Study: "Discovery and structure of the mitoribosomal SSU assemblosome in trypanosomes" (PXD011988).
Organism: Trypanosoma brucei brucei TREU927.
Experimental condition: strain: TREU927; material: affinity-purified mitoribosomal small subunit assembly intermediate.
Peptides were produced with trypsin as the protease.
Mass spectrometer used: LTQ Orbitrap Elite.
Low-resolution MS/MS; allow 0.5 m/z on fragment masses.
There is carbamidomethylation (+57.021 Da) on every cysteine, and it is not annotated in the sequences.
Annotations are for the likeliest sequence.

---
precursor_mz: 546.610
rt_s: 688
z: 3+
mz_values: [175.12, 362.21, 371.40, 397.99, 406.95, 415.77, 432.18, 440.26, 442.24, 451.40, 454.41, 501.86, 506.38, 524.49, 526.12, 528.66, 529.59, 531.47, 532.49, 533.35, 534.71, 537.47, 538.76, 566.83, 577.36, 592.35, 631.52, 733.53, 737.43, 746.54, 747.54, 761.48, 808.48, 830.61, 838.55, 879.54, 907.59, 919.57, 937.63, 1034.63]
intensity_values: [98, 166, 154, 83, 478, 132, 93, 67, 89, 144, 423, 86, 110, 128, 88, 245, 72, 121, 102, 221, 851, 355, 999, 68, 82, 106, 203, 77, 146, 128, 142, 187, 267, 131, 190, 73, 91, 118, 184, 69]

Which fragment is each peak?
  371.40 b7-H2O++
  406.95 b8-H2O++
  415.77 b8++
  440.26 y8++
  451.40 b9++
  506.38 y4
  531.47 b10++
  566.83 b11++
  577.36 y5
  631.52 b12++
  737.43 y6
  746.54 b14++
  808.48 y7
  830.61 b8
  879.54 y8

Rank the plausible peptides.
RSTVITTAACAEETK - firm, 99%

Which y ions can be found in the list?
y4, y5, y6, y7 and y8.

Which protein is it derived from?
Uncharacterized protein (Tb04.1D20.370, Q57Y20), residues 124 to 138.

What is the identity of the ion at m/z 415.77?
You are looking at b8++ at m/z 415.77, which corresponds to the first 8 residues (RSTVITTA), charge 2+.

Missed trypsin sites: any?
Cleavage did not occur after R1; the total is 1.